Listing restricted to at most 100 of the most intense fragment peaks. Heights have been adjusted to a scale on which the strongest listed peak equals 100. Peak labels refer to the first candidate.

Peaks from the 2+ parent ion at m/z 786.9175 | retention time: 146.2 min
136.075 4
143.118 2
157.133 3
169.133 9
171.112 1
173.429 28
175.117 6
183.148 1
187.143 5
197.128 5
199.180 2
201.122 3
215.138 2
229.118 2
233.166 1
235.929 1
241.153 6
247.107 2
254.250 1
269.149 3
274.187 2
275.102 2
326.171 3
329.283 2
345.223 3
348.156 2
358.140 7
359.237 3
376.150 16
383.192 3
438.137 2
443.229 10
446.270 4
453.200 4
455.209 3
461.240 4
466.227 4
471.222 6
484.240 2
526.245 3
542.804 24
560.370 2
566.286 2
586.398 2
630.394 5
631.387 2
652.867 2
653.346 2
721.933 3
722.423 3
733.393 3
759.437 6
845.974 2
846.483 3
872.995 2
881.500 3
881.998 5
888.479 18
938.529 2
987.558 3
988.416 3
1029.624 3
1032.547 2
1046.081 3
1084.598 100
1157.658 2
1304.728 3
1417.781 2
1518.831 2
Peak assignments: 175.117 y(1), 274.187 y(2), 345.223 y(3), 446.270 y(4), 630.394 y(6), 759.437 y(7), 888.479 y(8), 987.558 y(9), 1084.598 y(10), 542.804 y(10) 2+, 275.102 b(2), 376.150 b(3), 358.140 b(3)-H2O, 471.222 b(4)-H2O, 247.107 a(2), 348.156 a(3), 143.118 internal-AV-CO, 169.133 internal-PV-CO, 171.112 internal-AV, 187.143 internal-TI-CO, 197.128 internal-PV, 201.122 internal-VE-CO, 215.138 internal-TI, 229.118 internal-VE, 326.171 internal-PVE, 136.075 imm(Y)
Putative IDs:
* [Gln->pyro-Glu]-QYTIPVEEALTAVR (99%)
Modified residues: cyclisation to pyroglutamate on the N-terminus | Formula: C71H113N17O23 | Calculated mass: 1571.8195 Da | Precursor error: +0.6 ppm | Cleavages seen: 11 of 13 | Organism: Enterocloster citroniae | Order not fixed by the main ion series: Q1-Y2, A9-L10

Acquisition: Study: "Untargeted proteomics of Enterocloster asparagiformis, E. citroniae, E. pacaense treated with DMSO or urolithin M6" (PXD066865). Recorded for this sample: material: cell lysate; treatment: vehicle (DMSO); time: 4 h. The protease here was trypsin. Note that the instrument was Orbitrap Fusion.